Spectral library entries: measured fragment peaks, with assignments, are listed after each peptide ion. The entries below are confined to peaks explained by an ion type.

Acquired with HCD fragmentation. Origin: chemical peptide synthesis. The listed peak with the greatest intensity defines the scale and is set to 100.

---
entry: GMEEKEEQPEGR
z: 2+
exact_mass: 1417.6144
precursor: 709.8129
mzs: [102.055,104.052,129.113,158.092,161.074,175.119,189.069,199.108,215.114,227.102,231.097,232.140,240.134,241.081,258.144,259.091,261.091,290.115,300.100,318.111,361.183,369.176,387.188,440.225,441.207,447.158,458.235,478.228,486.740,542.262,542.752,551.260,568.282,569.268,586.294,606.779,607.273,615.785,681.307,686.281,697.325,700.802,704.291,715.335,826.367,827.358,833.336,844.378,955.449,961.388,972.472,1083.504,1101.516,1212.549,1230.561]
intensities: [7,1,3,3,46,13,55,3,3,7,5,44,34,7,6,17,6,2,4,24,6,9,4,3,17,5,79,3,17,6,4,9,8,13,42,8,4,3,4,7,9,5,12,62,18,8,5,100,5,3,45,7,29,6,19]
ion: ["imm E","imm M","imm R","y1-NH3","a2","y1","b2","internal-PE-CO","y2-NH3","internal-PE","internal-EE-CO","y2","internal-EK-H2O","internal-EE-H2O","internal-EK","internal-EE","internal-ME","a3","b3-H2O","b3","y3","internal-EEK-H2O","internal-EEK","y4-H2O","y4-NH3","b4","y4","y8-NH3++","y8++","y9-H2O++","y9-NH3++","y9++","y5-H2O","y5-NH3","y5","y10-H2O++","y10-NH3++","y10++","y11++","b6-H2O","y6-H2O","precursor-H2O++","b6","y6","y7-H2O","y7-NH3","b7","y7","y8-NH3","b8","y8","y9-H2O","y9","y10-H2O","y10"]
Confidence in the match: high

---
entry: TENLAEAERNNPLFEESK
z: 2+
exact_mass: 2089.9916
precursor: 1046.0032
mzs: [234.144,363.189,492.231,639.301,726.868,832.400,849.439,864.910,873.941,929.430,930.958,972.955,1014.490,1036.991,1128.542,1233.605,1242.552,1433.688,1452.719,1599.775,1728.832,1857.861]
intensities: [31,20,24,18,7,6,28,9,8,10,36,16,14,100,7,9,36,12,23,24,12,18]
ion: ["y2","y3","y4","y5","b13++","y7-NH3","y7","b15++","y15++","b16++","y16++","b17++","b9","precursor-H2O++","b10","y10","b11","y12","b13","b14","b15","b16"]
Confidence in the match: high